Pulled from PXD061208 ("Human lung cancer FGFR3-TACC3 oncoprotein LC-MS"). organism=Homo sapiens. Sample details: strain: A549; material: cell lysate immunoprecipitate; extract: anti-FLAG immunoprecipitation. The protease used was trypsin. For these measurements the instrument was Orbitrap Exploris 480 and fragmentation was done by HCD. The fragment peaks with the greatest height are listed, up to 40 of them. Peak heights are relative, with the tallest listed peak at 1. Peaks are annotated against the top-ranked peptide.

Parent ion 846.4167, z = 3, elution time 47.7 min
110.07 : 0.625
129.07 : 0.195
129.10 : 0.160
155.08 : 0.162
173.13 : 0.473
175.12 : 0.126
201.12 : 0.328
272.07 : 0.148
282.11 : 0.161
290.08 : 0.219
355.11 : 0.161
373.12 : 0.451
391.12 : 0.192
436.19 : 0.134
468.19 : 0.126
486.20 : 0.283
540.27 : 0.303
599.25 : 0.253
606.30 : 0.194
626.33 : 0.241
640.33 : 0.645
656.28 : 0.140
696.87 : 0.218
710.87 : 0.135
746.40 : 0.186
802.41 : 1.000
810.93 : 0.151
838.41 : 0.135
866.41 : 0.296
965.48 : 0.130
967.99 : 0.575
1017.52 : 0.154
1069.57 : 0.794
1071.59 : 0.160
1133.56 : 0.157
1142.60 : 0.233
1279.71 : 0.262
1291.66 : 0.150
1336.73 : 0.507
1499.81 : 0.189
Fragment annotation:
175.12 → y1 +R
606.30 → y5
802.41 → y7 +PV
1069.57 → y10 +PGI
1279.71 → y12 +PI
1336.73 → y13 +G
1499.81 → y14 +Y
967.99 → y18 2+
1017.52 → y19 2+ +V
290.08 → b2 +EC(+57.02)
391.12 → b3 +T
272.07 → b2-H2O
373.12 → b3-H2O
486.20 → b4-H2O
155.08 → int. GP
436.19 → int. PSNH
599.25 → int. PSNHY
656.28 → int. PSNHYG
110.07 → imm H
Top candidate: EC(+57.02)TIVPSNHYGPIPGIPVGSTWR
Reliability: very strong, 99%
Chemical formula: C114H173N31O33S | Error: -9.8 ppm | Bond coverage: 11 of 22 | From protein: E3 ubiquitin-protein ligase UHRF2 (UHRF2, Q96PU4) | Precursor neutral mass: 2536.228 Da | Order not fixed by the main ion series: E1-C2, P6-H9, P12-I13, P14-I16, P17-V18, G19-W22